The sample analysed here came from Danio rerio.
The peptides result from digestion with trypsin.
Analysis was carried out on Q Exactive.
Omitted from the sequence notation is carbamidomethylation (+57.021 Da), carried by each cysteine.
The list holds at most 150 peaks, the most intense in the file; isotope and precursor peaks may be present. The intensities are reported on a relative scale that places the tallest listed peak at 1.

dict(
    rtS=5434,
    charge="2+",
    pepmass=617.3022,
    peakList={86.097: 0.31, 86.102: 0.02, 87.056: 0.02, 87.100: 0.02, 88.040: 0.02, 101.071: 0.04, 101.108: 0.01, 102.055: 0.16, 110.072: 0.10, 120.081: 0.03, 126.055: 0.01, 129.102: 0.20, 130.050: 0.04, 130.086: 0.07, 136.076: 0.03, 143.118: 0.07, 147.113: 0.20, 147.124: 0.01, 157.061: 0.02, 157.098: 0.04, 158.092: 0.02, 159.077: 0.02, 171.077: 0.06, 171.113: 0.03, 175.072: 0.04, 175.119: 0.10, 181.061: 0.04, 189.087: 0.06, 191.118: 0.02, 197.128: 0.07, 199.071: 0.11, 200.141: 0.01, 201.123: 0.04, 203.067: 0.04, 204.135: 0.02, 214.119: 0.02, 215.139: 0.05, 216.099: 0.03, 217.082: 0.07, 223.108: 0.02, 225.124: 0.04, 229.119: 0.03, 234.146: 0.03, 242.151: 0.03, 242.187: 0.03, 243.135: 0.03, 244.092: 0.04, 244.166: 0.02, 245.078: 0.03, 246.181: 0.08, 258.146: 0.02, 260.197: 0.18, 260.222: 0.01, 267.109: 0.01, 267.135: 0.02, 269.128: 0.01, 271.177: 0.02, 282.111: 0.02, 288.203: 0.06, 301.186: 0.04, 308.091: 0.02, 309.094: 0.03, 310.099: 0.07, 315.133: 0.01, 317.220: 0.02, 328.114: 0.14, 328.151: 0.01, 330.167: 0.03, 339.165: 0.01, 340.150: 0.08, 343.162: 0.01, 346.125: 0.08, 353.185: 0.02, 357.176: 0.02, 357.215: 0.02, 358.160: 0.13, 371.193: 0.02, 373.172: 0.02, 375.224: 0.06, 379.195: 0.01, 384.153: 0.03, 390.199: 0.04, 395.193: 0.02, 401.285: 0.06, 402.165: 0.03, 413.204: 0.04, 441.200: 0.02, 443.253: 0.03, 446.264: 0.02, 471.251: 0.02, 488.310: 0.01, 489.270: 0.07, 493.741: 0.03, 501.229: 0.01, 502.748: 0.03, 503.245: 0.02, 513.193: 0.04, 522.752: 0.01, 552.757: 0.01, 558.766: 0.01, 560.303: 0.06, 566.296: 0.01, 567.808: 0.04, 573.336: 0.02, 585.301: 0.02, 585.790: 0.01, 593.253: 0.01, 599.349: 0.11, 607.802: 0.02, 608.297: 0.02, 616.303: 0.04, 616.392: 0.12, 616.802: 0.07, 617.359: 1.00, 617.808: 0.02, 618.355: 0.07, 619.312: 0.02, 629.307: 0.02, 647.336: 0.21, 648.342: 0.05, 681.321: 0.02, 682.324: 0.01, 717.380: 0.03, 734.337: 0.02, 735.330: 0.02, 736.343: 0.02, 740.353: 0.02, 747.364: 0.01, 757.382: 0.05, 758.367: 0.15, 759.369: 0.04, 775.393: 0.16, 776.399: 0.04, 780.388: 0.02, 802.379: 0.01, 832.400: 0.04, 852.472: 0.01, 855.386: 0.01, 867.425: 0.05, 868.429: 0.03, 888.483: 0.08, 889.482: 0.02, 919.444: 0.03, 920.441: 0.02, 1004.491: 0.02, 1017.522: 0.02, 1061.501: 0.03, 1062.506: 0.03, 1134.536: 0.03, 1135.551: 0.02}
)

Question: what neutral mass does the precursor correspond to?
It comes to 1232.590 Da, via (m/z − 1.00728) × 2.

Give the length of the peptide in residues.
Number of residues: 11.

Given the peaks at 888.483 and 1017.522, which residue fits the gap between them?
Between the peaks lies a gap of 129.039, matching glutamate (E), for which the residue mass is 129.043.

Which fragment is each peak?
147.113	y(1) +K
246.181	y(2) +V
375.224	y(3) +E
489.270	y(4) +N
560.303	y(5) +A
647.336	y(6) +S
775.393	y(7) +Q
888.483	y(8) +I
1017.522	y(9) +E
217.082	b(2) +ES
346.125	b(3) +E
129.102	y(1)-H2O
130.086	y(1)-NH3
357.215	y(3)-H2O
757.382	y(7)-H2O
758.367	y(7)-NH3
379.195	y(7)-H2O++
199.071	b(2)-H2O
328.114	b(3)-H2O
441.200	b(4)-H2O
102.055	a(1)
189.087	a(2)
608.297	parent-H2O++
159.077	int. SA
201.123	int. EV-CO
215.139	int. EI-CO
216.099	int. QS
225.124	int. EI-H2O
229.119	int. EV
242.151	int. IQ
243.135	int. EI
244.092	int. NE
330.167	int. SEI
343.162	int. NEV
371.193	int. EIQ
402.165	int. SANE
86.097	imm L/I
87.056	imm N
101.071	imm Q
101.108	imm K
87.100	imm L/I iso1
648.342	y(6) iso1
759.369	y(7)-NH3 iso1
776.399	y(7) iso1
889.482	y(8) iso1

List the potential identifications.
  ESEIQSANEVK: confident
Looks chimeric with: VGGTSDVEVNEK/2 at m/z 617.30, with b(2) 157.098, b(3) 214.119, y(3) 390.199, y(6) 717.380, y(7) 832.400